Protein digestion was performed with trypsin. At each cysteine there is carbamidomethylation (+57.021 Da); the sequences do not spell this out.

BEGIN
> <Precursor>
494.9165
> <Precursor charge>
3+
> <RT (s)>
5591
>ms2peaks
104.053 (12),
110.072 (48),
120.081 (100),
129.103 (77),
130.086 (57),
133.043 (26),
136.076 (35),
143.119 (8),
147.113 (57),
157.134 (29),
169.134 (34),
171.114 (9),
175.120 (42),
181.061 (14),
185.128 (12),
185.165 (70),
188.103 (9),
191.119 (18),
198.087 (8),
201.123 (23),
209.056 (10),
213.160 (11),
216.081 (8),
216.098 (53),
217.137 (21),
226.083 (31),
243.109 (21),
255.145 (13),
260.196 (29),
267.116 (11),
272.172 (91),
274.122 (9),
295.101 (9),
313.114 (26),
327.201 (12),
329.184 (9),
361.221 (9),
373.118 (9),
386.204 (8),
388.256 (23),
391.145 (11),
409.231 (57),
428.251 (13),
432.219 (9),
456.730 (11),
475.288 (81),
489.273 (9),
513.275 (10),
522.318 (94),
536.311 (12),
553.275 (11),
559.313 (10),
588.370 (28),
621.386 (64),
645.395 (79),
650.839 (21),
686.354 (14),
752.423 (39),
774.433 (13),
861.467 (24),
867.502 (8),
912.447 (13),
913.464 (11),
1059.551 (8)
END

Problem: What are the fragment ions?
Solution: 104.053 imm(M) | 110.072 imm(H) | 133.043 imm(C(cam)) | 175.120 y_1 | 226.083 b_2-NH3 | 243.109 b_2 | 255.145 y_2-NH3 | 272.172 y_2 | 313.114 b_3-NH3 | 329.184 internal SQL | 391.145 internal CMV | 409.231 y_3 | 456.730 y_7++ | 513.275 y_8++ | 522.318 y_4 | 553.275 b_5-H2O | 621.386 y_5 | 752.423 y_6 | 912.447 y_7

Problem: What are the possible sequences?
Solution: QNSQLCMVLHPR, 99%

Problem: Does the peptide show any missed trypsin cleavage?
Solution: Count: 0.

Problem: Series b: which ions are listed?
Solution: b2.